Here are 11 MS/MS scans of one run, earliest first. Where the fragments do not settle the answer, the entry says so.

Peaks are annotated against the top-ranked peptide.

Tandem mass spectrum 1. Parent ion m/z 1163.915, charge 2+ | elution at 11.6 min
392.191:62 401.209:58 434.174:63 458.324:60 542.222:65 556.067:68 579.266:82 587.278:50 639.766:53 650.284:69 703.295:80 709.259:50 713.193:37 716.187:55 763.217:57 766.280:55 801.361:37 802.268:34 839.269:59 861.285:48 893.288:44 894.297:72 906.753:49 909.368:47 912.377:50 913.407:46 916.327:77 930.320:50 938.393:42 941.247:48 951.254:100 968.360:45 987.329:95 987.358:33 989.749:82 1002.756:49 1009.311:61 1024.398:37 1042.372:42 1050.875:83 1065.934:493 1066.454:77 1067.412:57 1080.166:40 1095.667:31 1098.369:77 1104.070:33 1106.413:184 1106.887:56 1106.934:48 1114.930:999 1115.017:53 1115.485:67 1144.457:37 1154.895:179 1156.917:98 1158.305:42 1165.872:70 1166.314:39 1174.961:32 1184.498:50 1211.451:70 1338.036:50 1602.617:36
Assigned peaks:
- y8, 930.320
- y9 +G, 987.329
- b8, 801.361
- b9 +S(+79.97), 968.360
- b11 +QD, 1211.451
- y7-H3PO4, 703.295
- y10-H2O, 1098.369
- y20-H3PO4^2+, 1050.875
- b13-H3PO4^2+, 650.284
- p-H3PO4^2+, 1114.930
- p-H2O^2+, 1154.895
Potential peptides:
- KGDVEGSQS(+79.97)QDEGEGSGES(+79.97)ER, probability 45%
- KGDVEGSQS(+79.97)QDEGEGS(+79.97)GESER, probability 35%
- KGDVEGS(+79.97)QSQDEGEGSGES(+79.97)ER, probability 5%
- KGDVEGS(+79.97)QSQDEGEGS(+79.97)GESER, probability 5%
The peaks do not settle the modification site.

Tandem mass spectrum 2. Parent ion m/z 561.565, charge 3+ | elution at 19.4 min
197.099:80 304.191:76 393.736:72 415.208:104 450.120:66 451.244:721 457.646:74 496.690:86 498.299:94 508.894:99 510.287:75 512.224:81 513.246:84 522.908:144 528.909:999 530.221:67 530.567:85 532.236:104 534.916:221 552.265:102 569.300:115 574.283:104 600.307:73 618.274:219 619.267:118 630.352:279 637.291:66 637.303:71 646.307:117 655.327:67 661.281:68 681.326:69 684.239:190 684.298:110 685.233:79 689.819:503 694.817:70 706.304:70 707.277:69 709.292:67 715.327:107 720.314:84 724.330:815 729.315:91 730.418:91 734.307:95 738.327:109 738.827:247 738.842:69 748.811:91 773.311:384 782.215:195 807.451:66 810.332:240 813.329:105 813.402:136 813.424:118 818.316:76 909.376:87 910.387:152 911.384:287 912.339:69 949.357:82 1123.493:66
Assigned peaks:
- y6, 630.352
- y7^2+ +R, 393.736
- y8^2+ +D, 451.244
- y10^2+ +MD, 574.283
- y12^2+ +GS, 646.307
- y13^2+ +S, 689.819
- y14^2+ +S(+79.97), 773.311
- b7, 782.215
- y12-H2O^2+, 637.303
- y14-H3PO4^2+, 724.330
- b7-H3PO4, 684.239
- p-H3PO4^3+, 528.909
Potential peptides:
- HS(+79.97)SGSMDDRPSLSAR, probability 95%

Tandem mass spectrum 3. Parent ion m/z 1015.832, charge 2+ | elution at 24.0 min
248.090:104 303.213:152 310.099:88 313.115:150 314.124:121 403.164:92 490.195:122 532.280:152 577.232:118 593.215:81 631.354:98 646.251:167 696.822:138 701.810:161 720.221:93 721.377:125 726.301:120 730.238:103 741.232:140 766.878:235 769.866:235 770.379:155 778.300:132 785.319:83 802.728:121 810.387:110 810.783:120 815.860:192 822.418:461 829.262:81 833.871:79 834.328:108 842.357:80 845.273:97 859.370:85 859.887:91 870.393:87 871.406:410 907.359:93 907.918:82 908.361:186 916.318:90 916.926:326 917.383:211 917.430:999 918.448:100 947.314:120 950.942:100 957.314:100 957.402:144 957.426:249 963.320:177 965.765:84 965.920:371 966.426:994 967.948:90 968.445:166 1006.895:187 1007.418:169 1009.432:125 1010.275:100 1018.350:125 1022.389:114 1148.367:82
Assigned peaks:
- y8, 1010.275
- b4, 490.195
- b7 +SSN, 778.300
- y6-H3PO4, 741.232
- b6-H2O, 646.251
- b8-CH4SO, 842.357
Potential peptides:
- VENM(+15.99)SSNQDGNDS(+79.97)DEFM(+15.99), probability 85%

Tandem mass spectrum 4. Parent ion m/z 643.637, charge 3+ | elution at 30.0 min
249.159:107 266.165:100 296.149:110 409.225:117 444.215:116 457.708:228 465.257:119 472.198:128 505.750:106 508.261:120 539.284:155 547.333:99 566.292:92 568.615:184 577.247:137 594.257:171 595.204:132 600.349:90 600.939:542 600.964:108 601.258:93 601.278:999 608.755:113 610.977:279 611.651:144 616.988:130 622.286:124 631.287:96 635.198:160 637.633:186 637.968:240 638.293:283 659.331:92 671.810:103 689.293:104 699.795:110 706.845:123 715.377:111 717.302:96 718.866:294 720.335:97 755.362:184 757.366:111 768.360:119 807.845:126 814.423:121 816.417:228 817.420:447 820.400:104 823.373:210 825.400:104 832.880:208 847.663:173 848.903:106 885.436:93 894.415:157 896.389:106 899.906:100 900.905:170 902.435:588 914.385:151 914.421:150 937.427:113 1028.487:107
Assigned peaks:
- y7, 914.385
- y7^2+, 457.708
- y10^2+ +SFL, 631.287
- y15^2+, 900.905
- y15^3+, 600.939
- b2 +KH, 266.165
- b7, 755.362
- b8 +F, 902.435
- b9^2+ +L, 508.261
- b12^2+ +TDS(+79.97), 699.795
- y5-H3PO4, 600.349
- y6-H3PO4, 715.377
- y7-H3PO4, 816.417
- y7-H2O, 896.389
- y8-H3PO4^2+, 465.257
- y10-H2O^2+, 622.286
- y13-H3PO4^2+, 718.866
- y14-H2O^2+, 823.373
- p-H3PO4^3+, 610.977
- p-H2O^3+, 637.633
- p-NH3^3+, 637.968
- y15^3+ 13C, 601.278
Potential peptides:
- KHETTASFLTDS(+79.97)LDKR, probability 95%

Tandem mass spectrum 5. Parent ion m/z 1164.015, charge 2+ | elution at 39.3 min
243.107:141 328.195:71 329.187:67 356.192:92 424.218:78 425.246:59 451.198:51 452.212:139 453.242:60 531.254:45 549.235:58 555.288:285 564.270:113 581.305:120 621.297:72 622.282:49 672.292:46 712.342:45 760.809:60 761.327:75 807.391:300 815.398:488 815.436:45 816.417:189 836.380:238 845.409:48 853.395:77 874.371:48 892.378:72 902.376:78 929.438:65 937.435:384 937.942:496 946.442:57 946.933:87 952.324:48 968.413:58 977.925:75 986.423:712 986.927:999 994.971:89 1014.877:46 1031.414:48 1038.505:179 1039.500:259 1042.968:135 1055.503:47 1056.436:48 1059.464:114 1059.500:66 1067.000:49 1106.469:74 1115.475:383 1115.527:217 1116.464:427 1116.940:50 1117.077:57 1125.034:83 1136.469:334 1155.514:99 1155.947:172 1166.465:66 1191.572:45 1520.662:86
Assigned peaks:
- y3 +GPR, 329.187
- y5 +PE, 555.288
- y7 +PY, 815.398
- y10 +PGS(+79.97), 1136.469
- y14, 1520.662
- y14^2+, 760.809
- y17^2+ +GPE, 902.376
- y19^2+ +PA, 986.423
- y20^2+ +L, 1042.968
- b3 +ANG, 243.107
- b4 +L, 356.192
- b5 +P, 453.242
- b7 +AG, 581.305
- b9 +PE, 807.391
- b13, 1191.572
- y10-H3PO4, 1038.505
- y17-H3PO4^2+, 853.395
- y19-H3PO4^2+, 937.435
- y19-NH3^2+, 977.925
- b7-NH3, 564.270
- a4, 328.195
- a5, 425.246
- p-NH3^2+, 1155.514
- int PAGPE, 452.212
- y19-H3PO4^2+ 13C, 937.942
- y19^2+ 13C, 986.927
Potential peptides:
- ANGLPAGPEPASEPGS(+79.97)PYPEGPR, probability 90%

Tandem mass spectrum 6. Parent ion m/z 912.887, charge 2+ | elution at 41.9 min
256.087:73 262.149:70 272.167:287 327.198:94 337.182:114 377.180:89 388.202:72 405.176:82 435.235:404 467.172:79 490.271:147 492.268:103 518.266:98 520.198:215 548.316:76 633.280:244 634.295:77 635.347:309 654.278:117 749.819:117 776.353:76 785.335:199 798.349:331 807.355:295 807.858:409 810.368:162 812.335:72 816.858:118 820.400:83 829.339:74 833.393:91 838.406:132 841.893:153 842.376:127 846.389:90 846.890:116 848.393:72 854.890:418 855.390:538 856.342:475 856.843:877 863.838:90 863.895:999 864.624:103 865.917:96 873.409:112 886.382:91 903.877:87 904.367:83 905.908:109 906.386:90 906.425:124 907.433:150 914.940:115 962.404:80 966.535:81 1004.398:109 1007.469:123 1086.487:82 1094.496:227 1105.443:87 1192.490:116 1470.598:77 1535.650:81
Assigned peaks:
- y2 +PR, 272.167
- y3 +Y, 435.235
- y4 +L, 548.316
- y5 +S, 635.347
- y8 +SS(+79.97)D, 1004.398
- y9 +T, 1105.443
- y10 +S, 1192.490
- y12 +YD, 1470.598
- y15^2+ +PGS, 856.342
- b5, 518.266
- b6 +D, 633.280
- y8-H3PO4, 906.425
- y9-H3PO4, 1007.469
- y10-H3PO4, 1094.496
- y15-H3PO4^2+, 807.355
- b4-H2O, 337.182
- p-H3PO4^2+, 863.895
- p-H2O^2+, 903.877
- p-NH3^2+, 904.367
- int PGSY, 405.176
- int YDST, 467.172
- int PGSYD, 520.198
- y15-H3PO4^2+ 13C, 807.858
- y15^2+ 13C, 856.843
Potential peptides:
- LPGSYDSTSS(+79.97)DSLYPR, probability 55%
- LPGSYDSTS(+79.97)SDSLYPR, probability 40%
The peaks do not settle the modification site.

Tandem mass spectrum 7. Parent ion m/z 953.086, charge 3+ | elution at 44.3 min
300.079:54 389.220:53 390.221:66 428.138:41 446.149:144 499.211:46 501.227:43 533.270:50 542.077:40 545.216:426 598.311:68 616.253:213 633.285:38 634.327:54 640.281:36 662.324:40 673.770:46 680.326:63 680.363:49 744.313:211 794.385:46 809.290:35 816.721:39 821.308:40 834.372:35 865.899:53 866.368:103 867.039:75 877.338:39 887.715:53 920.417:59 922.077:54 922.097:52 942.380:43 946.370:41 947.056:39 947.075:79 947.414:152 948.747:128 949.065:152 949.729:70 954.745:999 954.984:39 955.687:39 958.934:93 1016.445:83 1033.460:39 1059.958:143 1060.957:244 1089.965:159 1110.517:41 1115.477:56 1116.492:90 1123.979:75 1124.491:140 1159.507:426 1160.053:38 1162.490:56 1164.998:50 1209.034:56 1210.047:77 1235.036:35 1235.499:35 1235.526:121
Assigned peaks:
- y6, 821.308
- y10^2+, 673.770
- y17^2+, 1060.957
- y21^2+, 1235.036
- b3 +IFQ, 389.220
- b5 +GS, 533.270
- b8 +FGG, 794.385
- y9-H2O^2+, 616.253
- b6-H2O, 662.324
- p-H3PO4^3+, 920.417
- p-H2O^3+, 947.075
- p-NH3^3+, 947.414
Potential peptides:
- IFQGSFGGPTLYENPHYQS(+79.97)PNMHR, probability 85%

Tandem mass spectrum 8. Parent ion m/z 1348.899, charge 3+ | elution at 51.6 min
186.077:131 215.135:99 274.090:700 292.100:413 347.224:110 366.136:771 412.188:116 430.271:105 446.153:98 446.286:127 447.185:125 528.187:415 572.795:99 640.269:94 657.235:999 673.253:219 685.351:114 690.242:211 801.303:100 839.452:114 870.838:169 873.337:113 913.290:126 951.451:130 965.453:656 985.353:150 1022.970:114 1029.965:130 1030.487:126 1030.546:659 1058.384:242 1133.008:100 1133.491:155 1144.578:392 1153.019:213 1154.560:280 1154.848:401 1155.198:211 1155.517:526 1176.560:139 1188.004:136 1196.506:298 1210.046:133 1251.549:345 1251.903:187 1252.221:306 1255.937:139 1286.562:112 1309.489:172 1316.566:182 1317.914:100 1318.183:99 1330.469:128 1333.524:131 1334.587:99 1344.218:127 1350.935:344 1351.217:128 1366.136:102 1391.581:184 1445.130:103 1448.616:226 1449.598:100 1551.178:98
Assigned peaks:
- y3 +SIK, 347.224
- y4 +V, 446.286
- y9, 1030.546
- y10 +N, 1144.578
- y10^2+, 572.795
- y17^2+, 965.453
- y18^2+ +E, 1029.965
- y20^2+ +MD, 1153.019
- y24^2+, 1366.136
- b4, 447.185
- b8, 913.290
- y4-NH3^2+, 215.135
- y12-NH3^2+, 685.351
Potential peptides:
- M(+15.99)AVES(+79.97)PSDSAENGQQIMDEPMGEEEINPQTEEVSIK, probability 65%
- M(+15.99)AVESPS(+79.97)DSAENGQQIMDEPMGEEEINPQTEEVSIK, probability 15%
The peaks do not settle the modification site.

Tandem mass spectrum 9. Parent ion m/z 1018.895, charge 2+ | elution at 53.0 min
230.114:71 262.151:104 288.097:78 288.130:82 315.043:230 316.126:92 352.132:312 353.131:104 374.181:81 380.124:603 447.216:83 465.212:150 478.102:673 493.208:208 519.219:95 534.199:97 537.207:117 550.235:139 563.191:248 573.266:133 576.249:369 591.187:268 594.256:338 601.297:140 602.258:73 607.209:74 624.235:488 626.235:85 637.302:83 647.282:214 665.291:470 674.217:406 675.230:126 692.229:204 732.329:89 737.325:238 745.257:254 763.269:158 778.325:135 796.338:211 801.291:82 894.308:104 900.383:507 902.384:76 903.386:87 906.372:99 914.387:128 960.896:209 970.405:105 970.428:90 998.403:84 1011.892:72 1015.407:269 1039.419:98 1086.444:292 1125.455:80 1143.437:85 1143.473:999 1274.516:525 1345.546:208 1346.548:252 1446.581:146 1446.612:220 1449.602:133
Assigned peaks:
- y2 +SR, 262.151
- y4 +C(+57.02)D, 537.207
- y5 +S, 624.235
- y6 +L, 737.325
- y7 +Y, 900.383
- y8 +D, 1015.407
- y9 +A, 1086.444
- y10 +G, 1143.473
- y11 +M, 1274.516
- y12 +A, 1345.546
- y13 +T, 1446.612
- b2 +M(+15.99)S(+79.97), 315.043
- b3 +Y, 478.102
- b4 +L, 591.187
- b5 +T, 692.229
- b6 +A, 763.269
- b7 +M, 894.308
- y5-NH3, 607.209
- y8-NH3, 998.403
- y10-H2O, 1125.455
- b3-H3PO4, 380.124
- b4-H3PO4, 493.208
- b5-H3PO4, 594.256
- b5-H2O, 674.217
- b6-H3PO4, 665.291
- b6-H2O, 745.257
- b7-H3PO4, 796.338
- b10-H3PO4, 1039.419
- a4, 563.191
- y12 13C, 1346.548
Potential peptides:
- M(+15.99)S(+79.97)YLTAMGADYLSC(+57.02)DSR, probability 99%

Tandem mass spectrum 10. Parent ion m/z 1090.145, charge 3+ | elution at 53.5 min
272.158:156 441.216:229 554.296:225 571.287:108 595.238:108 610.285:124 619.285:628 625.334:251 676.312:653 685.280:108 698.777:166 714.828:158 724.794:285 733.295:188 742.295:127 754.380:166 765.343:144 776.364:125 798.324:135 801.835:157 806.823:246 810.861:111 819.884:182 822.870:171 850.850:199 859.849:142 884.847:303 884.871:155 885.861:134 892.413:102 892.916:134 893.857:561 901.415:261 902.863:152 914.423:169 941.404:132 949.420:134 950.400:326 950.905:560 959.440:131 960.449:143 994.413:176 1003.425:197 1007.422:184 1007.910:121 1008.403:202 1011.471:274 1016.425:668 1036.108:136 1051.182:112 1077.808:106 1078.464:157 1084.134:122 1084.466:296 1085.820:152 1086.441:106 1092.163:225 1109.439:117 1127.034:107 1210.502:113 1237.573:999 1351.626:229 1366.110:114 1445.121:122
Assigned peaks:
- y3 +YMK, 441.216
- y4 +L, 554.296
- y5 +A, 625.334
- y6 +E, 754.380
- y8 +EQ, 1011.471
- y10 +PE, 1237.573
- y10^2+, 619.285
- y11 +N, 1351.626
- y11^2+, 676.312
- y13^2+ +SL, 776.364
- y14^2+ +S, 819.884
- b9, 1008.403
- b10 +T, 1109.439
- b11 +T, 1210.502
- b13^2+ +AD, 698.777
- b14^2+ +S, 742.295
- b17^2+ +FSS, 902.863
- b19^2+ +LN, 1016.425
- y10-H2O^2+, 610.285
- b14-H2O^2+, 733.295
- b15-H2O^2+, 806.823
- b17-H2O^2+, 893.857
- b18-H2O^2+, 950.400
- b19-H2O^2+, 1007.422
- b19-NH3^2+, 1007.910
- p-H2O^3+, 1084.134
- p-NH3^3+, 1084.466
- b18-H2O^2+ 13C, 950.905
Potential peptides:
- LHSLS(+79.97)TSSDTTADSFSSLNPEEQEALYMK, probability 35%
- LHS(+79.97)LSTSSDTTADSFSSLNPEEQEALYMK, probability 30%
- LHSLSTS(+79.97)SDTTADSFSSLNPEEQEALYMK, probability 15%
- LHSLST(+79.97)SSDTTADSFSSLNPEEQEALYMK, probability 10%
The peaks do not settle the modification site.

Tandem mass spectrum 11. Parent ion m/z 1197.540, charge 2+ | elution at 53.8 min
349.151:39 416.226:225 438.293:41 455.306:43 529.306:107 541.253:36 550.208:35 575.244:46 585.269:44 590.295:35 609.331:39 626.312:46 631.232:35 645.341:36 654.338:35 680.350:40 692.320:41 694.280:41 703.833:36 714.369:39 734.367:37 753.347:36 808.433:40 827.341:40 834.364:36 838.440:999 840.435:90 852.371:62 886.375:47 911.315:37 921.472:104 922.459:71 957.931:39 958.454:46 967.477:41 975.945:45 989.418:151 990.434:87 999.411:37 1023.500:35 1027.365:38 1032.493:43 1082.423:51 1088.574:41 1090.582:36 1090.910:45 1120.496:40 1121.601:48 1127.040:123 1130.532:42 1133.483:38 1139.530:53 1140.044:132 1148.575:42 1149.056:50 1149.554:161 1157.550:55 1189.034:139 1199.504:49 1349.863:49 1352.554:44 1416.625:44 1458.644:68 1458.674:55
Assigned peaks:
- y4, 416.226
- y5 +I, 529.306
- y8 +PPD, 838.440
- y10 +TT(+79.97), 1120.496
- y17^2+, 957.931
- b9, 852.371
- b10 +H, 989.418
- b15^2+, 827.341
- y6-H2O, 626.312
- y9-H3PO4, 921.472
- y11-H3PO4, 1121.601
- y12-H3PO4^2+, 654.338
- b9-H2O, 834.364
- b14-H3PO4, 1458.674
- p-H3PO4^2+, 1148.575
- p-NH3^2+, 1189.034
Potential peptides:
- SFSTGSDLGHWVTT(+79.97)PPDIPGSR, probability 80%
- SFSTGSDLGHWVT(+79.97)TPPDIPGSR, probability 10%
The peaks do not settle the modification site.

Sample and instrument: Organism of origin: Homo sapiens. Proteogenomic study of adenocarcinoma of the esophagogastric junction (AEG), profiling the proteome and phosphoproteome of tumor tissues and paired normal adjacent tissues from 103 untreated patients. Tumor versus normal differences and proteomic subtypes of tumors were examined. Digestion protease: trypsin. Analysis was carried out on autoflex.